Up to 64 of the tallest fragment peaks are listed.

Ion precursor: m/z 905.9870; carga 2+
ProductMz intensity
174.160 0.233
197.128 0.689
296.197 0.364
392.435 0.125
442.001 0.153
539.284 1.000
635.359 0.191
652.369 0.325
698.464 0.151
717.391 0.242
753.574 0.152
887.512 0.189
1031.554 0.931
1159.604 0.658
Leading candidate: (+26)-IGVENLQGSGLIAGETAR (40%)
Precursor neutral mass: 1809.959 Da
Peak annotations:
ion	m/z
b5	539.284
y11	1031.554
b2	197.128
y12	1159.604
b3	296.197
b6	652.369
y7	717.391
y9	887.512

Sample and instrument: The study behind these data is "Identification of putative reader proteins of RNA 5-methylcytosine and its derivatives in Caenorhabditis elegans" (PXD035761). Source species: Caenorhabditis elegans. Sample details: material: whole worm lysate, RNA bait pulldown; time: gravid adult; medium: NGM plates with E. coli HB101. Proteins were proteolysed with trypsin. Instrument | Q Exactive. Fragments with a clear isotope pattern were recalculated as singly charged ions.